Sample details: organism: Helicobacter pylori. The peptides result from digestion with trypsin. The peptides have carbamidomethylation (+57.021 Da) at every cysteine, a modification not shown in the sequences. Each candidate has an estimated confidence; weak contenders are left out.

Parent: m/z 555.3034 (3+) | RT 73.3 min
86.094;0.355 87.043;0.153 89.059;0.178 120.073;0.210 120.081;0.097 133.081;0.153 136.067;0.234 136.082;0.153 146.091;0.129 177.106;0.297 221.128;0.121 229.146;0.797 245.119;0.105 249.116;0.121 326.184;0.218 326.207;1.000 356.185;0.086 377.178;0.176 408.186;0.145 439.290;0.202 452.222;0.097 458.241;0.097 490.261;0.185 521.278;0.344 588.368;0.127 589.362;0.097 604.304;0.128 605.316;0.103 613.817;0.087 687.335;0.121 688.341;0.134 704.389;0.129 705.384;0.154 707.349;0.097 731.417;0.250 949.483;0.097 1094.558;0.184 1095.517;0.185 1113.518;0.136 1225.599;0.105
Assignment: FTQLNTPFYILPPI
How sure: near certain
Calculated monoisotopic mass: 1662.9021 Da
Intensity explained: 62%
Bond coverage: 9 of 13
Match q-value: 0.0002
Observed mass: 1662.888 Da
Order taken from the database: F1-T2, P7-F8, Y9-I10, P13-I14
Annotated peaks: 86.094: L/I immonium | 120.081: F immonium | 221.128: a2 | 229.146: y2 | 249.116: b2 | 326.207: y3 | 356.185: internal QLN | 377.178: b3 | 408.186: internal PFY | 439.290: y4 | 490.261: b4 | 521.278: internal PFYI | 604.304: b5 | 605.316: b5 M+1 | 687.335: b6-H2O | 688.341: b6-NH3 | 705.384: b6 | 949.483: b8 | 1094.558: b9-H2O | 1095.517: b9-NH3 | 1225.599: b10